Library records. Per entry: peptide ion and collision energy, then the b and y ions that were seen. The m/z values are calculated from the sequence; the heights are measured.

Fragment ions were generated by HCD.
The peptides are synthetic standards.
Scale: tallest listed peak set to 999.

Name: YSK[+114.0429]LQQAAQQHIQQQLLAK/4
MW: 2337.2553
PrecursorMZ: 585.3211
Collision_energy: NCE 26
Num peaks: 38
147.113 50 y_1
218.150 60 y_2
251.103 90 b_2
303.666 50 b_4++
331.234 30 y_3
367.695 160 b_5++
431.725 130 b_6++
444.318 30 y_4
445.589 30 y_11+++
467.243 60 b_7++
469.269 30 y_12+++
492.948 20 y_13+++
493.241 40 b_3
502.762 20 b_8++
535.634 20 y_14+++
539.822 50 y_9++
546.950 10 b_13+++
578.320 40 y_15+++
603.851 80 y_10++
606.325 100 b_4
667.881 180 y_11++
696.727 150 y_17+++
700.435 40 y_6
703.399 999 y_12++
725.738 140 y_18+++
734.383 150 b_5
738.918 859 y_13++
802.947 350 y_14++
819.921 20 b_13++
828.494 80 y_7
862.442 30 b_6
866.976 40 y_15++
923.518 40 y_16++
933.479 20 b_7
941.578 40 y_8
1004.516 20 b_8
1078.637 40 y_9
1206.695 20 y_10

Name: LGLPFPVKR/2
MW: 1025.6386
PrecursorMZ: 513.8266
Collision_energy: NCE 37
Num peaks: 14
171.113 130 b_2
175.119 160 y_1
250.171 110 y_4++
284.197 20 b_3
303.214 20 y_2
323.705 60 y_5++
372.232 190 y_6++
402.282 30 y_3
428.774 20 y_7++
499.335 909 y_4
646.404 190 y_5
743.456 999 y_6
856.540 20 y_7
913.562 90 y_8

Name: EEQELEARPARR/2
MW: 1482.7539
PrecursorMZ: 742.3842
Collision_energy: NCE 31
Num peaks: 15
175.119 999 y_1
363.728 220 y_6++
387.151 10 b_3
484.791 130 y_8++
499.310 70 y_4
516.194 20 b_4
549.312 20 y_9++
613.342 240 y_10++
655.328 210 b_11++
677.863 170 y_11++
726.448 40 y_6
758.320 20 b_6
985.458 80 b_8
1153.548 20 b_10
1309.650 539 b_11